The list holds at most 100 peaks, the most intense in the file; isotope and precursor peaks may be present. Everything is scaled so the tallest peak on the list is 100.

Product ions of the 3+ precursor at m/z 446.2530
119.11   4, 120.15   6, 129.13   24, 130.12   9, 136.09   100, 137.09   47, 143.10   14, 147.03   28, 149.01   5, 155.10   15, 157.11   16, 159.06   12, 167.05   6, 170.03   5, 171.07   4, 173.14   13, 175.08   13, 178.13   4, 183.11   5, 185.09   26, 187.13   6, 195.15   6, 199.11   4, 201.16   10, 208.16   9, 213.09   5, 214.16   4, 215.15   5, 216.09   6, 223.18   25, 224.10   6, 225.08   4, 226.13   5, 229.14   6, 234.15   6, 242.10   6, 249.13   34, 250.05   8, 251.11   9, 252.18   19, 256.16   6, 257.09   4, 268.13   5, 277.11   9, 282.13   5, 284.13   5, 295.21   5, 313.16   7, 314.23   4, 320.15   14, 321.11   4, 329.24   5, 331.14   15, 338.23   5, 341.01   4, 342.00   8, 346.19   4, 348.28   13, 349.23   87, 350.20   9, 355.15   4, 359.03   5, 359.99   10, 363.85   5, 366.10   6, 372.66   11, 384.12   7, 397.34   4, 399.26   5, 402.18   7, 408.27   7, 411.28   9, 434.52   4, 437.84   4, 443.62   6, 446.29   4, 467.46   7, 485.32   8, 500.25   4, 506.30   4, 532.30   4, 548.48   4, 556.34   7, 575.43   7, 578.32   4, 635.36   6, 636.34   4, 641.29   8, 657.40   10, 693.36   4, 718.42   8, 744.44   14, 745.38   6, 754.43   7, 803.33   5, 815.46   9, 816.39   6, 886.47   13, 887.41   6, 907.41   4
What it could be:
* SSYIAASTAK[Label:13C(6)15N(2)]PPK[Label:13C(6)15N(2)] (99%)
Modified residues: a heavy SILAC label on K10 and a heavy SILAC label on K13 | Explained intensity: 43% | Backbone bonds with an ion: 11 of 12
Fragment ions: 136.09 [imm. Y]; 147.03 [a2]; 155.10 [y1]; 157.11 [b2-H2O]; 175.08 [b2]; 249.13 [y7³⁺]; 252.18 [y2]; 320.15 [b3-H2O or y6-H2O²⁺]; 329.24 [y6²⁺]; 349.23 [y3]; 350.20 [y3 M+1]; 372.66 [y7²⁺]; 408.27 [y8²⁺]; 485.32 [y4]; 500.25 [y10²⁺]; 556.34 [y5]; 657.40 [y6]; 744.44 [y7]; 745.38 [y7 M+1]; 815.46 [y8]; 816.39 [y8 M+1]; 886.47 [y9]; 887.41 [y9 M+1]

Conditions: Species of origin: Homo sapiens. Instrument for these spectra: Orbitrap Fusion. Fragment masses are of low resolution, good to about 0.5 m/z.